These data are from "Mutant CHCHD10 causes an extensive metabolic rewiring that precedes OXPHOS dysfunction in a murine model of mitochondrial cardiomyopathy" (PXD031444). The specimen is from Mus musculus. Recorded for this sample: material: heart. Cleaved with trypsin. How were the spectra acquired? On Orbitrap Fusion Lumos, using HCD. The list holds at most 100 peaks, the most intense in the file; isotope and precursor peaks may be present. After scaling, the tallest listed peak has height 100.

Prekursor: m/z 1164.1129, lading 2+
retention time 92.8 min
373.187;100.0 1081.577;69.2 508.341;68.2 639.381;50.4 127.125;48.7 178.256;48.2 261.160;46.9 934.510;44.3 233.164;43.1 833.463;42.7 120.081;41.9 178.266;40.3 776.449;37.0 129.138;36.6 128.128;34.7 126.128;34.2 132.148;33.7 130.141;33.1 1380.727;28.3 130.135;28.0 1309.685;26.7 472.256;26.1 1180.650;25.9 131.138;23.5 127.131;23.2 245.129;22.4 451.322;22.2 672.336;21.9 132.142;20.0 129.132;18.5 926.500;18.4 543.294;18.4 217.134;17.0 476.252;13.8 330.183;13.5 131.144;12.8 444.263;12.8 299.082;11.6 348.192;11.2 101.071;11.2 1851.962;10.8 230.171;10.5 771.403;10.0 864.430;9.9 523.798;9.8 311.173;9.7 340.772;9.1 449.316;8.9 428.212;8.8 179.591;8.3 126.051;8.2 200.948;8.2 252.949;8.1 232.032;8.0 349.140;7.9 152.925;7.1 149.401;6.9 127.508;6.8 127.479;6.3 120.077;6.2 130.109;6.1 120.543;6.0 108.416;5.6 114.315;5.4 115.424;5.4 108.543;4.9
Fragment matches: y1 at 451.32, y2 at 508.34, y3 at 639.38, y4 at 776.45, y5 at 833.46, y6 at 934.51, y7 at 1081.58, y8 at 1180.65, y9 at 1309.69, y10 at 1380.73, y14 at 1851.96, y14²⁺ at 926.50, b2 at 261.16, b3 at 348.19, b4 at 476.25, b3-H2O at 330.18, a2 at 233.16, int. PF-CO at 217.13, int. PF at 245.13, int. QPF at 373.19, int. QVAE at 428.21, int. PFQV at 472.26, int. PFQVA at 543.29, int. PFQVAE at 672.34, imm. Q at 101.07, imm. F at 120.08, reporter ion at 126.13, reporter ion at 127.13, reporter ion at 127.13, reporter ion at 128.13, reporter ion at 129.13, reporter ion at 129.14, reporter ion at 130.14, reporter ion at 130.14, reporter ion at 131.14, reporter ion at 131.14, reporter ion at 132.14, reporter ion at 132.15
Putative IDs:
  FLSQPFQVAEVFTGHMGK(tmtpro) (prob. 99%)
Mods: a TMTpro tag on K18; Intensity explained: 80%; Bond coverage: 13 of 17; Measured neutral mass: 2326.211 Da; Order not fixed by the main ion series: F1-L2, P5-V8